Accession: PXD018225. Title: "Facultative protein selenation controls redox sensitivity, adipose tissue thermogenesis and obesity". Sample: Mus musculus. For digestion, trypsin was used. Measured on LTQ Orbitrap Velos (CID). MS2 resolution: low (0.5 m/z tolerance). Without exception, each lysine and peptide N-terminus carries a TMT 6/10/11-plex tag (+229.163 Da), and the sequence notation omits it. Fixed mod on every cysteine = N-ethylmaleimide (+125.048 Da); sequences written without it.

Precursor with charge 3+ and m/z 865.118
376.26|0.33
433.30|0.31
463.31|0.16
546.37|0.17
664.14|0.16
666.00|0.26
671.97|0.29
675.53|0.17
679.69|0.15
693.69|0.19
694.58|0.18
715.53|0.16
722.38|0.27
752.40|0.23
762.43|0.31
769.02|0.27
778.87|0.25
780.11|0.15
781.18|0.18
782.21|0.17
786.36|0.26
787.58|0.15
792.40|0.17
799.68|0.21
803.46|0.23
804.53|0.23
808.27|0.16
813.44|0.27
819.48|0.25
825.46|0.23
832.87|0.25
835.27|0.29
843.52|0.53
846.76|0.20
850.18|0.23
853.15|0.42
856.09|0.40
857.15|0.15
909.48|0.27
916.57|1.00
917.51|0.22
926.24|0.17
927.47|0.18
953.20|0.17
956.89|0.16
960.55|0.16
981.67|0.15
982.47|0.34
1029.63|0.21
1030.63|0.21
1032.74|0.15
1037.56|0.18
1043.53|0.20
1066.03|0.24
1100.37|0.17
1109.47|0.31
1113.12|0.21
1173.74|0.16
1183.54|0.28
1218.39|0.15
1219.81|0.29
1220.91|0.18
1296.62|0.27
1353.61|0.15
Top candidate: NQELESVDEGLLQFCASK
Confidence: 0.90
Modifications: only the fixed ones
Backbone bonds with an ion: 11 of 17
Protein: Rab3 GTPase-activating protein non-catalytic subunit (Rab3gap2, Q8BMG7)
Position in protein: 620-637
Species: Mus musculus
Observed mass: 2592.332 Da
Order taken from the database: N1-E5, D8-G10
Peak labels: 916.57: b(14)++ | 843.52: b(5) | 376.26: y(1) | 762.43: y(4) | 1109.47: b(17)++ | 909.48: y(5) | 722.38: b(11)++ | 666.00: b(10)++ | 778.87: b(12)++ | 832.87: y(12)++ | 1066.03: b(16)++ | 825.46: b(5)-H2O | 1030.63: b(15)++ | 1029.63: b(7) | 1037.56: y(6) | 463.31: y(2)